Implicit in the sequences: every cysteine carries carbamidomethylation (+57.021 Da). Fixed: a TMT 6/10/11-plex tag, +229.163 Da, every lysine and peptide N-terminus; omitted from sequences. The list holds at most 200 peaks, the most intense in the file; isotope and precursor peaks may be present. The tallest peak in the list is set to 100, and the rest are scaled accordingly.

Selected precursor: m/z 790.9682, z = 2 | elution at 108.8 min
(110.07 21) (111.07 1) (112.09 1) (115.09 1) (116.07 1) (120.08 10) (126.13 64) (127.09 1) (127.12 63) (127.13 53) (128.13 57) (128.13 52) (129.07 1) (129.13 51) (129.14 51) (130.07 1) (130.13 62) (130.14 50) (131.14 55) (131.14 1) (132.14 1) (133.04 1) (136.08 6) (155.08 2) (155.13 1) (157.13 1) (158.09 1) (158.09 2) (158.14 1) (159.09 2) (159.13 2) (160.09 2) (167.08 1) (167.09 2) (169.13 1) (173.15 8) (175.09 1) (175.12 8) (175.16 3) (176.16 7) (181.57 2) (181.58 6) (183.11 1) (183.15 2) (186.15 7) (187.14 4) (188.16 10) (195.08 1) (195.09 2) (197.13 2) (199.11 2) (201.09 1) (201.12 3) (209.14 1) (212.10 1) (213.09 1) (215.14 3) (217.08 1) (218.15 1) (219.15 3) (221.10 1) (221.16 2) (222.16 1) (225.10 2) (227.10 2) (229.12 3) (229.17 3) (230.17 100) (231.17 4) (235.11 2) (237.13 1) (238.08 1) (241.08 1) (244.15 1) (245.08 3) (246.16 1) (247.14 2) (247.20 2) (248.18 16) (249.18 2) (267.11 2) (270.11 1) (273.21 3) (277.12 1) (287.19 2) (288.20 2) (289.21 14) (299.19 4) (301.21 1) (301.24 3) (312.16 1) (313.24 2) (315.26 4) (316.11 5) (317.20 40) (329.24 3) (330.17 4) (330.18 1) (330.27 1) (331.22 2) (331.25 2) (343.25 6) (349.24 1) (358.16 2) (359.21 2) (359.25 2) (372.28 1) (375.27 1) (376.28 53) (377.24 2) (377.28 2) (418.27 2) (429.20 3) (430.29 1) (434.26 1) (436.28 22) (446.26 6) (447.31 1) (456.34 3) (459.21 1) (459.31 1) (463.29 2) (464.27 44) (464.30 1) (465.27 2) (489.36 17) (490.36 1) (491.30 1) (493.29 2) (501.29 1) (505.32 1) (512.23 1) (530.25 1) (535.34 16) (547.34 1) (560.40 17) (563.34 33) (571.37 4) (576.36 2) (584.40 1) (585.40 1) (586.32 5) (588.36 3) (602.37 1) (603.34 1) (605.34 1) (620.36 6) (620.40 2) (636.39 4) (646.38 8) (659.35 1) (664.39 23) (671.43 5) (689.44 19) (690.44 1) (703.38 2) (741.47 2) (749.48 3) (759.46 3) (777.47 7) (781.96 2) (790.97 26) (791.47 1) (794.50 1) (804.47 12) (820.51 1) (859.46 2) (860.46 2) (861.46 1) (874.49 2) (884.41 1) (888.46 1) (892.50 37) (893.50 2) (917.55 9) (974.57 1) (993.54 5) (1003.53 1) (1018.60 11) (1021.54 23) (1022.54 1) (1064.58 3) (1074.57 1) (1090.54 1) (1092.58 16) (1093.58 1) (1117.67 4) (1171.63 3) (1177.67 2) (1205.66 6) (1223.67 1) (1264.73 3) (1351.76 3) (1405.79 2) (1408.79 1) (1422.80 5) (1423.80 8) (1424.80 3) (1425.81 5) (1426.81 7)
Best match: SFVTLDEAIK (confidence 0.99)
Elemental formula: C67[13C]8H123N13[15N]2O21
Theoretical neutral mass: 1579.9227 Da
Precursor error: -0.5 ppm
Matched intensity: 80%
Bonds covered: 9 of 9
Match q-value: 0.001
From protein: V-type proton ATPase subunit D (Atp6v1d, P57746)
Protein positions: 154-163
Observed mass: 1579.922 Da
Cleavage: one end was not made by the enzyme
Stretches of unproven order: none
Peak assignments:
120.08: imm. F
126.13: tag reporter
127.12: tag reporter
127.13: tag reporter
128.13: tag reporter
128.13: tag reporter
129.13: tag reporter
129.14: tag reporter
130.13: tag reporter
130.14: tag reporter
131.14: tag reporter
131.14: tag reporter
132.14: tag reporter isotope
183.11: internal-VT-H2O
187.14: internal-TL-CO
197.13: internal-TL-H2O
201.09: internal-EA
201.12: internal-VT
215.14: internal-TL
217.08: internal-DE-CO
219.15: internal-FV-CO
229.12: internal-LD
230.17: intact tag
231.17: intact tag isotope
245.08: internal-DE
247.14: internal-FV
289.21: a1+
312.16: internal-TLD-H2O
316.11: internal-DEA
317.20: b1+
330.17: internal-TLD
358.16: internal-LDE
359.25: y1-NH3+
376.28: y1+
377.28: y1+ isotope
429.20: internal-LDEA
436.28: a2+
446.26: b2-H2O+
459.21: internal-TLDE
464.27: b2+
465.27: b2+ isotope
489.36: y2+
490.36: y2+ isotope
501.29: y7-NH3++
535.34: a3+
560.40: y3+
563.34: b3+
636.39: a4+
646.38: b4-H2O+
664.39: b4+
671.43: y4-H2O+
689.44: y4+
690.44: y4+ isotope
749.48: a5+
759.46: b5-H2O+
777.47: b5+
781.96: parent-H2O++
790.97: parent++
791.47: parent++ isotope
804.47: y5+
874.49: b6-H2O+
892.50: b6+
893.50: b6+ isotope
917.55: y6+
993.54: a7+
1003.53: b7-H2O+
1018.60: y7+
1021.54: b7+
1022.54: b7+ isotope
1064.58: a8+
1074.57: b8-H2O+
1092.58: b8+
1093.58: b8+ isotope
1117.67: y8+
1177.67: a9+
1205.66: b9+
1264.73: y9+

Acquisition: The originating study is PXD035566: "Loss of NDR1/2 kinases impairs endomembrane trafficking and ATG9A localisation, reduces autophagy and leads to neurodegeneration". This one is from Mus musculus. Hippocampus lysis, trypsin digestion, TMT 10-plex labelling, pooling, C18 cleanup, sequential TiO2/Fe-NTA phosphoenrichment (flow-through for total proteome), high-pH reversed-phase fractionation; DDA on Orbitrap Eclipse with HCD MS2 or SPS MS3. The sample: strain: C57BL/6J background; material: hippocampus; time: postnatal day 20; extract: total proteome (phospho-enrichment flow-through), high-pH reversed-phase fraction; tmt mix: 5 control and 5 Ndr1/2 double knockout hippocampi; fraction: high-pH fraction 4. The proteins underwent trypsin digestion. Fragmentation: HCD; instrument: Orbitrap Eclipse.